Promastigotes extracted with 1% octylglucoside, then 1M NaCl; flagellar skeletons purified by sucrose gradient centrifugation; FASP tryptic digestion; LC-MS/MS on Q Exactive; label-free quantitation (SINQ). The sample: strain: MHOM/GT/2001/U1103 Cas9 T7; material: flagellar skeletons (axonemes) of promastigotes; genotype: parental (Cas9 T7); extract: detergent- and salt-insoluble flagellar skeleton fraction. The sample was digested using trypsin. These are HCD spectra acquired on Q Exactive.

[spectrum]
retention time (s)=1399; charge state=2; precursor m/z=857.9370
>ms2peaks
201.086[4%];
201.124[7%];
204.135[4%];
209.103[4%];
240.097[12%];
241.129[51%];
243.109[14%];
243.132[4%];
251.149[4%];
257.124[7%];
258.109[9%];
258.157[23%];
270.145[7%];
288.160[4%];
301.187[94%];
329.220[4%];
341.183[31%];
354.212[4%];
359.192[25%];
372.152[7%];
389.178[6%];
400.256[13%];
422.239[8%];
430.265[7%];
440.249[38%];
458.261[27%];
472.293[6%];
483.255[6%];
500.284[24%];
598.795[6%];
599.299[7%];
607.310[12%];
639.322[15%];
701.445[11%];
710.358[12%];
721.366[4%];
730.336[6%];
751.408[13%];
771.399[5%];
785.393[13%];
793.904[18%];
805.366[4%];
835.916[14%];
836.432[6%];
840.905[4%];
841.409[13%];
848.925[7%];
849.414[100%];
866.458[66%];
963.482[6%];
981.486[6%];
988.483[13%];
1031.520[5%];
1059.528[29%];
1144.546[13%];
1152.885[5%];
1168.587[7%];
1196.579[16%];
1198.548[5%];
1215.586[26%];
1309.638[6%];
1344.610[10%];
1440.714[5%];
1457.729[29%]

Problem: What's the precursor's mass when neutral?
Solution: The neutral mass is 1713.859 Da, from (m/z − 1.00728) × 2.

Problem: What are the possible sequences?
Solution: TRLEAYDRAHLNQQ, firm

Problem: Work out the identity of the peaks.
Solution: internal EA 201.09, internal AH 209.10, b2-NH3 241.13, internal NQ 243.11, internal LE 243.13, internal HL 251.15, y2-H2O 257.12, y2-NH3 258.11, b2 258.16, b3-NH3 354.21, y3-NH3 372.15, y3 389.18, b4-NH3 483.26, b4 500.28, b10-NH3²⁺ 598.80, y10-H2O²⁺ 599.30, b10²⁺ 607.31, y5 639.32, y6 710.36, p-H2O²⁺ 848.93, b7 849.41, y7 866.46, y8-H2O 963.48, y8 981.49, b8-NH3 988.48, b9-NH3 1059.53, y9 1144.55, b10-NH3 1196.58, y10-NH3 1198.55, y10 1215.59, y11 1344.61, b12 1440.71, y12 1457.73

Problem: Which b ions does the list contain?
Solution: b2, b4, b7, b10 and b12.

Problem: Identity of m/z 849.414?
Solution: It is b7 at m/z 849.414: the first 7 residues (TRLEAYD), charge 1+.

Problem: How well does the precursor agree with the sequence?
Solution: The deviation from the calculated m/z of 857.9346 is +2.8 ppm.